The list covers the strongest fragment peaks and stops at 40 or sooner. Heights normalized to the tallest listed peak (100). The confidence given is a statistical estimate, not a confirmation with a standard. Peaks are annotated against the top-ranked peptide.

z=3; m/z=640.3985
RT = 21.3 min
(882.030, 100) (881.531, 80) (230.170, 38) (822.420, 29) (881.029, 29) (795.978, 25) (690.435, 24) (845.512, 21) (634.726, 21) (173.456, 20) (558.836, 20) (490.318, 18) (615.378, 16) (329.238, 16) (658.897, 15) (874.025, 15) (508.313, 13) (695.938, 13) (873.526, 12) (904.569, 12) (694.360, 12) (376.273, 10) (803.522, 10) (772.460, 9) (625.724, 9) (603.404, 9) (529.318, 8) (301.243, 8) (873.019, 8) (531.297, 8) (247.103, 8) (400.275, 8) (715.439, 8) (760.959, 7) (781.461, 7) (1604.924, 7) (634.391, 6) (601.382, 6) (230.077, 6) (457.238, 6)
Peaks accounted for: 376.273 is y1+ +K[+229.1629] | 490.318 is y2+ +N | 603.404 is y3+ +L | 690.435 is y4+ +S | 803.522 is y5+ +L | 904.569 is y6+ +T | 695.938 is y8++ +K[+229.1629]E | 795.978 is y10++ +AE | 329.238 is b1+ +[+229.1629]-V | 400.275 is b2+ +A | 529.318 is b3+ +E | 508.313 is b5++ +K[+229.1629]E | 558.836 is b6++ +T | 615.378 is b7++ +L | 658.897 is b8++ +S | 715.439 is b9++ +L | 772.460 is b10++ +N | 301.243 is a1+ | 634.391 is p-H2O+++ | 634.726 is p-NH3+++ | 230.170 is whole tag
Plausible peptides:
1) [+229.1629]-VAEK[+229.1629]ETLSLNK[+229.1629] (secure)
Modified residues: a TMT 6/10/11-plex tag on the N-terminus, a TMT 6/10/11-plex tag on K4 and a TMT 6/10/11-plex tag on K11 | Formula: C77[13C]12H154N17[15N]3O25 | Backbone bonds with an ion: 9 of 10 | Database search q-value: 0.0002 | Protein's organism: Homo sapiens

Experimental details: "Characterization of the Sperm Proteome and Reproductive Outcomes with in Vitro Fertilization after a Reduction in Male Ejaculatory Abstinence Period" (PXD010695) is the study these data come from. Derived from Homo sapiens. Sample details: material: sperm from semen; clinical group: normal. Peptides were generated by digestion with trypsin. Instrument = Orbitrap Fusion; fragmentation = HCD.